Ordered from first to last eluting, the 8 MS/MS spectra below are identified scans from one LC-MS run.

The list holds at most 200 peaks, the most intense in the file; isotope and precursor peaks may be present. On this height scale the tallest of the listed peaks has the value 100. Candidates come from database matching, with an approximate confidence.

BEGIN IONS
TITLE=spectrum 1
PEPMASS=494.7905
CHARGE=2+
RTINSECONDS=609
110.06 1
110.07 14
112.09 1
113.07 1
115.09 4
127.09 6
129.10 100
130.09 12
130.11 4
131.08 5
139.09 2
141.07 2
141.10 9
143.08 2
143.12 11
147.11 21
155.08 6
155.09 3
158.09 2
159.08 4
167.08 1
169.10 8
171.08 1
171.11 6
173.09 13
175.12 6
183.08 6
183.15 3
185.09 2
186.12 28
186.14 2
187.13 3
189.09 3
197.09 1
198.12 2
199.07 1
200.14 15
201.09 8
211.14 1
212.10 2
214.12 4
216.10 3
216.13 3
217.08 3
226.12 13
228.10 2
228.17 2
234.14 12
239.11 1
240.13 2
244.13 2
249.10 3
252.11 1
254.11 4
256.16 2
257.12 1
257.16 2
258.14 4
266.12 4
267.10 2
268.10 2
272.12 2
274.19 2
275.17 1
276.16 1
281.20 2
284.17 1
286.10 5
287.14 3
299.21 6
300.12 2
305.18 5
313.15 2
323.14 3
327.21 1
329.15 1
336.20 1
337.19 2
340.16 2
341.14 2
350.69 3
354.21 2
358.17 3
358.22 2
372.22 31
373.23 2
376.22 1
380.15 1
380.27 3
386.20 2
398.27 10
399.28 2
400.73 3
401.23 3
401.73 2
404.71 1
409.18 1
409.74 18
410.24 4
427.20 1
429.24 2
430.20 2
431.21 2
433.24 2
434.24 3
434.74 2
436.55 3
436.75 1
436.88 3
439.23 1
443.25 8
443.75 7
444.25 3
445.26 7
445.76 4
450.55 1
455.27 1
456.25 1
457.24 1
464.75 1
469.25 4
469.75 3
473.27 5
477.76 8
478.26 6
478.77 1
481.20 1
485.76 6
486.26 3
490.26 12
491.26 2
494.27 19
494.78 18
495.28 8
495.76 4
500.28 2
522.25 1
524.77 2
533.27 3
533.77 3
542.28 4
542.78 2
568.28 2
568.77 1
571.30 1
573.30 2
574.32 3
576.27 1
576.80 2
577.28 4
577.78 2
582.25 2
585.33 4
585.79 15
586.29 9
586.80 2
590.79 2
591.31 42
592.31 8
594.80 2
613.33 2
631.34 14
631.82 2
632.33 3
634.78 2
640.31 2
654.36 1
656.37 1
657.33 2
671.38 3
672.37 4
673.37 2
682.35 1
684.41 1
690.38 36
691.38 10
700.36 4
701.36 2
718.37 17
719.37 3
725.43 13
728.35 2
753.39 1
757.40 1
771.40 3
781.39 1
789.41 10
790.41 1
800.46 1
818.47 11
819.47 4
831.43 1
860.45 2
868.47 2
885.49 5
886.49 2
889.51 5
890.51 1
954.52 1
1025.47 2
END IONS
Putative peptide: VAKVTGGAASK
Conf.: near certain
Runners-up: none close
PTMs: none
Cleavages seen: 10 of 10
Neutral mass: 987.566 Da
Peaks accounted for:
- y1, 147.11
- y2, 234.14
- y3, 305.18
- y4, 376.22
- y5, 433.24
- y6, 490.26
- y7, 591.31
- y8, 690.38
- y9, 818.47
- y9++, 409.74
- y10, 889.51
- b2, 171.11
- b3, 299.21
- b4, 398.27
- b8, 684.41
- y1-H2O, 129.10
- y1-NH3, 130.09
- y2-H2O, 216.13
- y7-H2O, 573.30
- y8-H2O, 672.37
- y9-H2O, 800.46
- y9-H2O++, 400.73
- y9-NH3++, 401.23
- y10-NH3++, 436.75
- b3-H2O, 281.20
- b4-H2O, 380.27
- a2, 143.12
- internal TGG, 216.10
- internal VTG-H2O, 240.13
- internal GGAA, 257.12
- internal VTG, 258.14
- internal TGGA, 287.14
- y1-H2O iso1, 130.11
- y9-NH3++ iso1, 401.73
- y9++ iso1, 410.24
- y6 iso1, 491.26
- y7 iso1, 592.31
- y8-H2O iso1, 673.37
- y8 iso1, 691.38
- y9 iso1, 819.47
- y10 iso1, 890.51
Probable co-eluting peptide: EAASGTTPQK, 2+, precursor 495.25. Ions: b2 201.09, b3 272.12, y2 275.17, y3 372.22, y4 473.27, y5 574.32, y6 631.34, y7 718.37, y8 789.41, y9 860.45

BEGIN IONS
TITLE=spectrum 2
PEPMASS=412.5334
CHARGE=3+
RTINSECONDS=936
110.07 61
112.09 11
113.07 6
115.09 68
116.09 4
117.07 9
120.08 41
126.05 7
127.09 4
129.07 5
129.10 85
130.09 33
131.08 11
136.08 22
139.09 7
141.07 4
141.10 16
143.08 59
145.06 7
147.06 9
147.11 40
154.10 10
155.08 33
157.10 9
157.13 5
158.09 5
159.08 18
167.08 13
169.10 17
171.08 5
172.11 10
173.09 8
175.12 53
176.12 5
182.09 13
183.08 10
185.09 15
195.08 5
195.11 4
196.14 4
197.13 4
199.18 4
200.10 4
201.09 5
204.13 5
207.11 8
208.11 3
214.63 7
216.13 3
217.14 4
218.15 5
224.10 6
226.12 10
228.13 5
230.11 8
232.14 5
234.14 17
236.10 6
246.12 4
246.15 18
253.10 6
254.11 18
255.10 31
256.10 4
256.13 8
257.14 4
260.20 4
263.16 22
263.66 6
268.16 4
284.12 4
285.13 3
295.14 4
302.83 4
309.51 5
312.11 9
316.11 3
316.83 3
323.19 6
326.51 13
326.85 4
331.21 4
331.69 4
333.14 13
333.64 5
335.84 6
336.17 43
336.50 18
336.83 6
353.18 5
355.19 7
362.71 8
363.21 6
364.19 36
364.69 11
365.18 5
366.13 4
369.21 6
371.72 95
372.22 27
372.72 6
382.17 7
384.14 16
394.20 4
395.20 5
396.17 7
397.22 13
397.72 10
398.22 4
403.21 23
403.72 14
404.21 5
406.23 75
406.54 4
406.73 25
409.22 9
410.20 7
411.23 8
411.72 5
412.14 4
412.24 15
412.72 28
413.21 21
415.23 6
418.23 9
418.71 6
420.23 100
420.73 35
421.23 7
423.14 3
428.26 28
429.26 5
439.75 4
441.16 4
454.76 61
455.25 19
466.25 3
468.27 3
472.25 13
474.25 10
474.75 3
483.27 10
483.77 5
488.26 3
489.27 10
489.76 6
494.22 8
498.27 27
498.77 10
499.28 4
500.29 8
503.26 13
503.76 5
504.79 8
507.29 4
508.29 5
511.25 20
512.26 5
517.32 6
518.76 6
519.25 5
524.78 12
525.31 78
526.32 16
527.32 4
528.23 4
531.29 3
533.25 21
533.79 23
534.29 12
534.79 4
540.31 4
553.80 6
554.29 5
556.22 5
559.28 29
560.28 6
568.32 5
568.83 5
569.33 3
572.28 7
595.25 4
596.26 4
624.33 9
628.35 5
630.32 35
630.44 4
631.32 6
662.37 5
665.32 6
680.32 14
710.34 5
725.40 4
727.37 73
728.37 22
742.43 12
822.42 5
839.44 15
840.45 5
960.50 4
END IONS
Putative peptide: QAAEC[+71.0371]HPPVGR
Conf.: very likely
Runners-up: none close
Neutral mass: 1234.578 Da
Peaks accounted for:
- y1, 175.12
- y2, 232.14
- y3, 331.21
- y4, 428.26
- y4++, 214.63
- y5, 525.31
- y5++, 263.16
- y6, 662.37
- y6++, 331.69
- y7++, 418.71
- b2, 200.10
- y1-NH3, 158.09
- y5-NH3, 508.29
- b2-H2O, 182.09
- b2-NH3, 183.08
- b3-NH3, 254.11
- b4-H2O, 382.17
- b5-H2O, 556.22
- b9-NH3++, 494.22
- a2, 172.11
- Imm-H, 110.07
- Imm-R-NH3, 112.09
- y1 iso1, 176.12
- y5++ iso1, 263.66
- y4 iso1, 429.26
- y5 iso1, 526.32
- y5 iso2, 527.32

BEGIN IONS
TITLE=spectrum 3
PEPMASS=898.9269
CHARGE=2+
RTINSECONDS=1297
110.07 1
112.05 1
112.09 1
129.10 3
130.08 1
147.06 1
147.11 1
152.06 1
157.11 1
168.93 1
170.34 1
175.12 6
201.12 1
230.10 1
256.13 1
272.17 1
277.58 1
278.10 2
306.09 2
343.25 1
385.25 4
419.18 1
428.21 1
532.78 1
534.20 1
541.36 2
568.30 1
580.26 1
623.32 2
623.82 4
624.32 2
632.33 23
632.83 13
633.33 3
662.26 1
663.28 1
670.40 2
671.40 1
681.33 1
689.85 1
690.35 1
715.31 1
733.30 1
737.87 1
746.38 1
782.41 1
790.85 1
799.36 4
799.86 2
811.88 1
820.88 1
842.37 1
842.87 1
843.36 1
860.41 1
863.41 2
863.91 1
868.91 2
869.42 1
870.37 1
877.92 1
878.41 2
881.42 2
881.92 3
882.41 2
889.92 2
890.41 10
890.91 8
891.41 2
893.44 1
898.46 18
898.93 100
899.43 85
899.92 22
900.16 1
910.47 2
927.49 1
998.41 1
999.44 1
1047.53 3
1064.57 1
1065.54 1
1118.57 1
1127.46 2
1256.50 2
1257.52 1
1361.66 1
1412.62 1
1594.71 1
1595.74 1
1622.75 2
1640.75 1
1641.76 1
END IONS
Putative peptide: C[+71.0371]MIDQAHQEERPIR
Conf.: very likely
Runners-up: none close
Neutral mass: 1795.839 Da
Peaks accounted for:
- y1, 175.12
- y3, 385.25
- y4, 541.36
- y5, 670.40
- y7, 927.49
- y8, 1064.57
- y8++, 532.78
- y9++, 568.30
- y10++, 632.33
- y11++, 689.85
- y12++, 746.38
- b2, 306.09
- b3, 419.18
- b4, 534.20
- b5, 662.26
- b6, 733.30
- b7, 870.37
- b8, 998.41
- b9, 1127.46
- b10, 1256.50
- b11, 1412.62
- b13, 1622.75
- b13++, 811.88
- y1-H2O, 157.11
- y6-NH3, 782.41
- y7-NH3, 910.47
- y8-NH3, 1047.53
- y9-NH3, 1118.57
- y10-H2O++, 623.32
- y10-NH3++, 623.82
- y11-NH3, 1361.66
- y11-NH3++, 681.33
- y12-NH3++, 737.87
- a1, 147.06
- a2, 278.10
- p-H2O++, 889.92
- p-NH3++, 890.41
- p++, 898.93
- internal IDQA, 428.21
- Imm-H, 110.07
- Imm-R-NH3, 112.09
- y10-NH3++ iso1, 624.32
- y10++ iso1, 632.83
- y10++ iso2, 633.33
- y11++ iso1, 690.35
- p-NH3++ iso1, 890.91
- p-NH3++ iso2, 891.41
- p++ iso1, 899.43
- p++ iso2, 899.92

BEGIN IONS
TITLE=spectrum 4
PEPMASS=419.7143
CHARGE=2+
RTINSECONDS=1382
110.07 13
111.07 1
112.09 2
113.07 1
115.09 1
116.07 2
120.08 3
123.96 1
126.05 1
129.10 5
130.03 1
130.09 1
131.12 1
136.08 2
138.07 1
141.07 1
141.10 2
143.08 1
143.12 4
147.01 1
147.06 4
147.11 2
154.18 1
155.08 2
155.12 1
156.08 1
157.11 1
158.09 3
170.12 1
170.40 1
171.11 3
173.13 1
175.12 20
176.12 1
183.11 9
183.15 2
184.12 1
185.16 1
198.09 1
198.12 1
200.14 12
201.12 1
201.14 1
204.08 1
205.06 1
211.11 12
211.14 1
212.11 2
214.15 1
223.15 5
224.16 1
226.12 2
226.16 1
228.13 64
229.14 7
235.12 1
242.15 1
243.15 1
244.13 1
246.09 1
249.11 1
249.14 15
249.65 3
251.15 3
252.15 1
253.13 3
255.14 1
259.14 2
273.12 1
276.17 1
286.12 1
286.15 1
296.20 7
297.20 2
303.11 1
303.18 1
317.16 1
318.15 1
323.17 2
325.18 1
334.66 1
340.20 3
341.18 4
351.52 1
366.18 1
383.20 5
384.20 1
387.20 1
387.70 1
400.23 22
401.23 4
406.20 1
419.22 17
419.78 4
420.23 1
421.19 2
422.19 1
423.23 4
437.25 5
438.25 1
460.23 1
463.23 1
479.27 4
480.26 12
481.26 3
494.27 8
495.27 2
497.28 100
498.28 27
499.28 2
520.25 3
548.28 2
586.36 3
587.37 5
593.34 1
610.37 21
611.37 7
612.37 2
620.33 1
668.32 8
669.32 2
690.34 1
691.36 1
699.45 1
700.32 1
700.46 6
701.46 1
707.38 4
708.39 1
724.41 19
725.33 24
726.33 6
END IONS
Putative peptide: IGC[+71.0371]AFTR
Conf.: very likely
Runners-up: none close
Neutral mass: 837.414 Da
Peaks accounted for:
- y1, 175.12
- y2, 276.17
- y3, 423.23
- y4, 494.27
- y5, 668.32
- y5++, 334.66
- b2, 171.11
- y1-H2O, 157.11
- y1-NH3, 158.09
- y2-NH3, 259.14
- y3-NH3, 406.20
- a2, 143.12
- a3, 317.16
- Imm-R-NH3, 112.09
- Imm-F, 120.08
- y1 iso1, 176.12
- y4 iso1, 495.27
- y5 iso1, 669.32

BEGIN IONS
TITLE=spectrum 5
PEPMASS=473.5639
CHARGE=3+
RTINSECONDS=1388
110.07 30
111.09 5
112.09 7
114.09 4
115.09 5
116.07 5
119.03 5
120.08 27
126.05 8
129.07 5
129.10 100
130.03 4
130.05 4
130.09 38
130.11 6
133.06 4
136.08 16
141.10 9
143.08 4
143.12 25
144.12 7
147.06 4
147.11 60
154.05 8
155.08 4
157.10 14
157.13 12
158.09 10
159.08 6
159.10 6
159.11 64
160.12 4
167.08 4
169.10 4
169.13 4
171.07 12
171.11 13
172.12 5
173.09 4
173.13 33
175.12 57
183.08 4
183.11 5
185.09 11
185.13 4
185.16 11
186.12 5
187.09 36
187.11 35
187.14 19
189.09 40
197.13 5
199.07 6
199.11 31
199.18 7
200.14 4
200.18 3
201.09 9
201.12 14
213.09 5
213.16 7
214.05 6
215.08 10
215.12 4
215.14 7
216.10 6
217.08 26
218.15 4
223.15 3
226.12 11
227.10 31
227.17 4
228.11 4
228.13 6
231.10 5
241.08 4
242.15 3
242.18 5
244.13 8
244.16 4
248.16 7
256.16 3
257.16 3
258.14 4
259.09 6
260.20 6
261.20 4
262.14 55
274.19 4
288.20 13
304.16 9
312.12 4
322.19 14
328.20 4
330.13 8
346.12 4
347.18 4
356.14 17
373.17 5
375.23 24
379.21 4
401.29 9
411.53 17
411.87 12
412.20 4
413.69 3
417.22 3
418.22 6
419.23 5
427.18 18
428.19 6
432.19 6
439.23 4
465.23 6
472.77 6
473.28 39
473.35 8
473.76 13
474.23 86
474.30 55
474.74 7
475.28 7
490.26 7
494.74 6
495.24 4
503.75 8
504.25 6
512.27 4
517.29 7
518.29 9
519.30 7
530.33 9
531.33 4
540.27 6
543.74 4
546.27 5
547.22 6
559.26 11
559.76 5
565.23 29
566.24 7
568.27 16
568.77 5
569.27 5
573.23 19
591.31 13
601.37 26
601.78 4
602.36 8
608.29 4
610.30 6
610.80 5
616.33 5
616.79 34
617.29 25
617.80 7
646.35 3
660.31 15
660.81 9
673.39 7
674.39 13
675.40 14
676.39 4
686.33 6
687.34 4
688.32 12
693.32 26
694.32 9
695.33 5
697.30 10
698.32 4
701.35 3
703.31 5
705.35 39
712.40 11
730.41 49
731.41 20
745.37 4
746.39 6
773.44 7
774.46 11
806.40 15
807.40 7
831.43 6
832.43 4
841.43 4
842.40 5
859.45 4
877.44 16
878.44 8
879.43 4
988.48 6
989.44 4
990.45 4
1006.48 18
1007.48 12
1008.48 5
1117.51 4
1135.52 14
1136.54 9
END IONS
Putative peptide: VSPEEAIKC[+71.0371]EDK
Conf.: very likely
Runners-up: none close
Neutral mass: 1417.670 Da
Peaks accounted for:
- y1, 147.11
- y2, 262.14
- y4, 565.23
- y5, 693.32
- y6, 806.40
- y7, 877.44
- y7++, 439.23
- y8, 1006.48
- y8++, 503.75
- y9, 1135.52
- y9++, 568.27
- y10++, 616.79
- y10+++, 411.53
- y11++, 660.31
- b2, 187.11
- y1-H2O, 129.10
- y1-NH3, 130.09
- y2-H2O, 244.13
- y3-H2O, 373.17
- y3-H2O++, 187.09
- y4-H2O, 547.22
- y8-H2O, 988.48
- y8-H2O++, 494.74
- y9-H2O, 1117.51
- y9-H2O++, 559.26
- b2-H2O, 169.10
- a2, 159.11
- a3, 256.16
- internal EEA-H2O, 312.12
- internal EEA, 330.13
- internal PEE, 356.14
- internal PEEA, 427.18
- internal KC[+71.0371]E, 432.19
- internal PEEAI, 540.27
- a2 iso1, 160.12
- y10+++ iso1, 411.87
- y10+++ iso2, 412.20
- y8-H2O++ iso1, 495.24
- y8++ iso1, 504.25
- y9-H2O++ iso1, 559.76
- y9++ iso1, 568.77
- y9++ iso2, 569.27
- y10++ iso1, 617.29
- y11++ iso1, 660.81
- y6 iso1, 807.40
- y7 iso1, 878.44
- y8 iso1, 1007.48
- y8 iso2, 1008.48

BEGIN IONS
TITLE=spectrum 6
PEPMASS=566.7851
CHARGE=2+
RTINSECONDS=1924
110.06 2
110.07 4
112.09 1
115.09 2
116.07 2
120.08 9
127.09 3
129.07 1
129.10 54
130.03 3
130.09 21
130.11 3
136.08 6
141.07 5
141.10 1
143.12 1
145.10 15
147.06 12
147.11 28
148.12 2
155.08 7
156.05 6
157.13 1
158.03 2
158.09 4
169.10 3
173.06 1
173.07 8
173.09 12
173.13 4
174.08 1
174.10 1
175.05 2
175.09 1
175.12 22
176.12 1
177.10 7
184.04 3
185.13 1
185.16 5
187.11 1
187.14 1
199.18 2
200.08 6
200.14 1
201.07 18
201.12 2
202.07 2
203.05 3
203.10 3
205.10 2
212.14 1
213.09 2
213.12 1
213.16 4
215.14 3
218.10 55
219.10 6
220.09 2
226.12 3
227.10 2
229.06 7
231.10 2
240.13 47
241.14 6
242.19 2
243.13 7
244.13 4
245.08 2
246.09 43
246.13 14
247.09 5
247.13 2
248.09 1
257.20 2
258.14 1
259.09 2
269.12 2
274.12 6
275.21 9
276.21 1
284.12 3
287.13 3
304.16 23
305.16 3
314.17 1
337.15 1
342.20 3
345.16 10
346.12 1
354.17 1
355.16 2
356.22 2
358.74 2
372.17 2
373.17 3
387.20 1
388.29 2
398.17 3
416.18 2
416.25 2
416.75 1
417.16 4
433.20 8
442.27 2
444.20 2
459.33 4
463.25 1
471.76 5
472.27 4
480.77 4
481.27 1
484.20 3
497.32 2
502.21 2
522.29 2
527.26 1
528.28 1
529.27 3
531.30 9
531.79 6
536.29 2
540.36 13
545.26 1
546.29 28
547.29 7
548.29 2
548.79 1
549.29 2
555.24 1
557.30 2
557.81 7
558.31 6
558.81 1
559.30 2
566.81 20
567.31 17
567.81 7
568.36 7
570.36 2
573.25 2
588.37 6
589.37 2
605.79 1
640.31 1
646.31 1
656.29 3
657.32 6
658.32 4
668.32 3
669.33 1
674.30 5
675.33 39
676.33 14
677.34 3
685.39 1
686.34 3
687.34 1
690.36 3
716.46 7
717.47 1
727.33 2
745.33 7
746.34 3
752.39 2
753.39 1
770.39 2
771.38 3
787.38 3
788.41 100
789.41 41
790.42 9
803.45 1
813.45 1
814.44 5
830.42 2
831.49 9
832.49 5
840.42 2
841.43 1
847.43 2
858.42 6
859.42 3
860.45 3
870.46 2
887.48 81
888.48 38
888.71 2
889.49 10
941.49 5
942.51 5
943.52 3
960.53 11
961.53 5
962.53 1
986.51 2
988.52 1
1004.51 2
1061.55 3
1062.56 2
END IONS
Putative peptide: AC[+71.0371]VLELEER
Conf.: very likely
Runners-up: none close
Neutral mass: 1131.556 Da
Peaks accounted for:
- y1, 175.12
- y2, 304.16
- y3, 433.20
- y4, 546.29
- y5, 675.33
- y6, 788.41
- y7, 887.48
- b2, 246.09
- b3, 345.16
- y1-NH3, 158.09
- y2-NH3, 287.13
- y3-NH3, 416.18
- y4-H2O, 528.28
- y5-H2O, 657.32
- y6-NH3, 771.38
- y7-NH3, 870.46
- a2, 218.10
- internal VL-CO, 185.16
- internal VL, 213.16
- internal LE-CO, 215.14
- internal EE-CO, 231.10
- internal LE, 243.13
- internal C[+71.0371]V-CO, 246.13
- internal EE, 259.09
- internal C[+71.0371]V, 274.12
- internal VLE, 342.20
- internal LEL, 356.22
- internal ELE, 372.17
- internal C[+71.0371]VL, 387.20
- Imm-R-NH3, 112.09
- y1 iso1, 176.12
- a2 iso1, 219.10
- b2 iso1, 247.09
- internal C[+71.0371]V-CO iso1, 247.13
- y2 iso1, 305.16
- y4 iso1, 547.29
- y4 iso2, 548.29
- y5-H2O iso1, 658.32
- y5 iso1, 676.33
- y5 iso2, 677.34
- y6 iso1, 789.41
- y6 iso2, 790.42
- y7 iso1, 888.48
- y7 iso2, 889.49

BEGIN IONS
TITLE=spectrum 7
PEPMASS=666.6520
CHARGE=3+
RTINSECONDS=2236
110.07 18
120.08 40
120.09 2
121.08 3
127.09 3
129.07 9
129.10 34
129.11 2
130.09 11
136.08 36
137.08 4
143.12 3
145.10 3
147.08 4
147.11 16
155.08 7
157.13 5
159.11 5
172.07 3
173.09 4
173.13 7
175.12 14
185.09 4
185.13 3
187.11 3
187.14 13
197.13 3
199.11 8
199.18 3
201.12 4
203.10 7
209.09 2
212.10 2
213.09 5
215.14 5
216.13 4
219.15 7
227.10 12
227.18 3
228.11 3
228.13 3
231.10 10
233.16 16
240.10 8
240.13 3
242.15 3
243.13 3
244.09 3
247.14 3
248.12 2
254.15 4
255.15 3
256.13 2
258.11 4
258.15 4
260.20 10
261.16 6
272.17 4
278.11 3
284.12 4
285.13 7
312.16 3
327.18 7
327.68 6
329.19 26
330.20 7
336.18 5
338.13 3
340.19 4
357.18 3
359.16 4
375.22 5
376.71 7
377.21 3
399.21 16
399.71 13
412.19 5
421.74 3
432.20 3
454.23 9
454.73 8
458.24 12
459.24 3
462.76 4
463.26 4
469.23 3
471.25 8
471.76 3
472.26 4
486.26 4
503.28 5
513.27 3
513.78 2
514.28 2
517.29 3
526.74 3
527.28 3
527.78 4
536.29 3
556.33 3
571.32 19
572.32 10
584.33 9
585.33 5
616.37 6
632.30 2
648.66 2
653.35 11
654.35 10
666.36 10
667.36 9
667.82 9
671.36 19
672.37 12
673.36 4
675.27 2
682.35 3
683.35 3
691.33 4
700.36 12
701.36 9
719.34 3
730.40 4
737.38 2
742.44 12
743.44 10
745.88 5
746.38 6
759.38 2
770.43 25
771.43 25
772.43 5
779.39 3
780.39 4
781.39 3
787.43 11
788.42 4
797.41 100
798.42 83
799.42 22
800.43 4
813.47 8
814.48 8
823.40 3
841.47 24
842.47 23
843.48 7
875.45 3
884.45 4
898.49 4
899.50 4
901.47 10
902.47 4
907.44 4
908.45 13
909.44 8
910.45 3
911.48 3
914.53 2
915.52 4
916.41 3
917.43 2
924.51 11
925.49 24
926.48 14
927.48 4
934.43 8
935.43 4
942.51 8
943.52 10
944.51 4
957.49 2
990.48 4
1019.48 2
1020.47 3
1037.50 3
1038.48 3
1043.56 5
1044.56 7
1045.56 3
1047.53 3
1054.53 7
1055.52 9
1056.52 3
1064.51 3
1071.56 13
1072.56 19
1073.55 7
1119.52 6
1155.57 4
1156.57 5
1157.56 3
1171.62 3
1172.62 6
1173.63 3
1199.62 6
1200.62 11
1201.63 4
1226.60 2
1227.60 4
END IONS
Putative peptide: LFFHC[+71.0371]SQYNGNLQDLK
Conf.: very likely
Runners-up: none close
Neutral mass: 1996.934 Da
Peaks accounted for:
- y1, 147.11
- y2, 260.20
- y3, 375.22
- y4, 503.28
- y5, 616.37
- y7, 787.43
- y8, 901.47
- b2, 261.16
- b5, 719.34
- b7, 934.43
- y1-H2O, 129.10
- y1-NH3, 130.09
- y4-NH3, 486.26
- y8-NH3, 884.45
- b4-H2O, 527.28
- b7-H2O, 916.41
- a2, 233.16
- internal LQD, 357.18
- internal FFH, 432.20
- Imm-H, 110.07
- Imm-F, 120.08
- Imm-Y, 136.08
- Imm-F iso1, 121.08
- Imm-Y iso1, 137.08
- y8 iso1, 902.47
- b7 iso1, 935.43
Probable co-eluting peptide: RWQLSVATEQPELEGPR, 3+, precursor 666.01. Ions: y1 175.12, y2 272.17, y3 329.19, y4 458.24, y5 571.32, b4 584.33, b5 671.36, y6 700.36, b6 770.43, y7 797.41, b7 841.47, b8 942.51, b9 1071.56, b10 1199.62, y11 1226.60

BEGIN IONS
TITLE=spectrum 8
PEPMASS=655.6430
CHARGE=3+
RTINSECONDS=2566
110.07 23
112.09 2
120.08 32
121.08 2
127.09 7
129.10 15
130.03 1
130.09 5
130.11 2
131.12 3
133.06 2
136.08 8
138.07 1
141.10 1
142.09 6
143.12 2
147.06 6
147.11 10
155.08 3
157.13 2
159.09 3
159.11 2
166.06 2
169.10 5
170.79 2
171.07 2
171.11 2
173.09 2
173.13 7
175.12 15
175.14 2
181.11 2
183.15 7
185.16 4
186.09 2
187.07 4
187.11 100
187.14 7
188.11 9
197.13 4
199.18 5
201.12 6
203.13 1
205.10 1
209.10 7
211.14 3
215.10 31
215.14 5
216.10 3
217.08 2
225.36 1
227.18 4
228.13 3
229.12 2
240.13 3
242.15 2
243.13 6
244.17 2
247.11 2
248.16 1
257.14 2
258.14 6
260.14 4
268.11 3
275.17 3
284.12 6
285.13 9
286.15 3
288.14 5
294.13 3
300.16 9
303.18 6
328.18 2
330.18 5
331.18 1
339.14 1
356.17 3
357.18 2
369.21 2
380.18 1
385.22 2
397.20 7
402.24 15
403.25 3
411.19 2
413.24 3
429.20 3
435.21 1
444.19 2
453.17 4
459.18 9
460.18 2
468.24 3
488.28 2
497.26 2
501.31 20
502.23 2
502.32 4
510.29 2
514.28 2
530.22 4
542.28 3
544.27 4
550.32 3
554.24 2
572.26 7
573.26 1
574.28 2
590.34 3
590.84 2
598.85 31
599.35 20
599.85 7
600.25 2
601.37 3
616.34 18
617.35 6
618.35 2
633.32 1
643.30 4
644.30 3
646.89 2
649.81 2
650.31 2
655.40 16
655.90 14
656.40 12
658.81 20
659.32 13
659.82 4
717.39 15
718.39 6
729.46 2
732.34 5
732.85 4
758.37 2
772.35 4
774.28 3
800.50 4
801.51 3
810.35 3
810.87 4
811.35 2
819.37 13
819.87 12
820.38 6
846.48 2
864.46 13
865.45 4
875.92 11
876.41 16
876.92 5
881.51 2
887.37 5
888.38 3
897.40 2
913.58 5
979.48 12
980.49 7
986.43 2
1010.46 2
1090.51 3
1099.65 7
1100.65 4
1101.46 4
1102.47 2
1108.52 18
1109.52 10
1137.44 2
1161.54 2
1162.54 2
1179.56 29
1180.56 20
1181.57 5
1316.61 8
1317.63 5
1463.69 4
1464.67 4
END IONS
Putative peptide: DVIC[+71.0371]FHAEDFTDVVQR
Conf.: very likely
Runners-up: none close
Neutral mass: 1963.907 Da
Peaks accounted for:
- y1, 175.12
- y2, 303.18
- y3, 402.24
- y4, 501.31
- y5, 616.34
- y6, 717.39
- y7, 864.46
- y8, 979.48
- y9, 1108.52
- y10, 1179.56
- y11, 1316.61
- y11++, 658.81
- y12, 1463.69
- y12++, 732.34
- y13++, 819.37
- y14++, 875.92
- b2, 215.10
- b3, 328.18
- b4, 502.23
- b7++, 429.20
- b8, 986.43
- b9, 1101.46
- y2-NH3, 286.15
- y3-NH3, 385.22
- y9-H2O, 1090.51
- y10-H2O, 1161.54
- y11-H2O++, 649.81
- a2, 187.11
- internal HA-CO, 181.11
- internal HA, 209.10
- internal TD, 217.08
- internal VQ, 228.13
- internal FH-CO, 257.14
- internal IC[+71.0371]-CO, 260.14
- internal FH, 285.13
- internal IC[+71.0371], 288.14
- internal FHA, 356.17
- internal IC[+71.0371]F, 435.21
- internal HAED, 453.17
- internal C[+71.0371]FH, 459.18
- internal IC[+71.0371]FH, 572.26
- Imm-H, 110.07
- Imm-R-NH3, 112.09
- Imm-F, 120.08
- Imm-F iso1, 121.08
- a2 iso1, 188.11
- b2 iso1, 216.10
- y3 iso1, 403.25
- internal C[+71.0371]FH iso1, 460.18
- y4 iso1, 502.32
- internal IC[+71.0371]FH iso1, 573.26
- y5 iso1, 617.35
- y5 iso2, 618.35
- y11-H2O++ iso1, 650.31
- y11++ iso1, 659.32
- y11++ iso2, 659.82
- y6 iso1, 718.39
- y12++ iso1, 732.85
- y13++ iso1, 819.87
- y13++ iso2, 820.38
- y7 iso1, 865.45
- y8 iso1, 980.49
- b9 iso1, 1102.47
- y9 iso1, 1109.52
- y10-H2O iso1, 1162.54
- y10 iso1, 1180.56
- y10 iso2, 1181.57

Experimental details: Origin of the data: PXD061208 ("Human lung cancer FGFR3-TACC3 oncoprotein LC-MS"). This one is from Homo sapiens. RIPA lysis, anti-FLAG M2 bead immunoprecipitation, FASP trypsin digestion; nanoLC (C18, 60 min gradient) on Orbitrap Exploris 480 with FAIMS (-40/-60 V), DDA HCD, label-free. Conditions of this sample: strain: A549; material: cell lysate immunoprecipitate; genotype: FGFR3 overexpression; extract: anti-FLAG immunoprecipitation. Proteins were subjected to digestion with trypsin. Instrument = Orbitrap Exploris 480; fragmentation = HCD.